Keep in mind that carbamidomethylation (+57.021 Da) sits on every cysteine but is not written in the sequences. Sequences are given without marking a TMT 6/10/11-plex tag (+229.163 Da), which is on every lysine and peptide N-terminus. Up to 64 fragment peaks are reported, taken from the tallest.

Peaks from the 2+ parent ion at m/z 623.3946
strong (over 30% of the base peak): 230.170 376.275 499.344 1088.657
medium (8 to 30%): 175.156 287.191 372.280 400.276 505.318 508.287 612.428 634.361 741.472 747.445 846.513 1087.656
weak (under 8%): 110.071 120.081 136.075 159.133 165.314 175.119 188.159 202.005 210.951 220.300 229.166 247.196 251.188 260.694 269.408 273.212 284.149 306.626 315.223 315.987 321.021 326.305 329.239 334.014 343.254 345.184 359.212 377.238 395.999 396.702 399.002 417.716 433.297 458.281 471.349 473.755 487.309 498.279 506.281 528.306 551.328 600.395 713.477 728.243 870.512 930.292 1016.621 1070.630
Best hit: GLVIEEK
ID confidence: 99%
Modifications: only the fixed ones
Elemental formula: C51[13C]8H102N10[15N]2O16
Theoretical neutral mass: 1244.7746 Da
Error: +0.1 ppm
Explained intensity: 56%
Cleavages seen: 6 of 6
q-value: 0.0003
Protein: Phosphopantothenate--cysteine ligase (Ppcs, Q8VDG5)
Organism: Mus musculus
Neutral mass: 1244.775 Da
Interpreted peaks: 376.275 y1 | 505.318 y2 | 634.361 y3 | 747.445 y4 | 846.513 y5 | 287.191 b1 | 400.276 b2 | 499.344 b3 | 612.428 b4 | 741.472 b5 | 870.512 b6 | 487.309 y2-H2O | 372.280 a2 | 471.349 a3 | 713.477 a5 | 230.170 whole tag

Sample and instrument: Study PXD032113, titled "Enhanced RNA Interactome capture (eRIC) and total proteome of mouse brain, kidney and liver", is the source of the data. The sample material stems from Mus musculus. Experimental condition: strain: C57BL/6J; genotype: wild type. The proteins were cleaved with trypsin. MS/MS acquired on Orbitrap Fusion Lumos.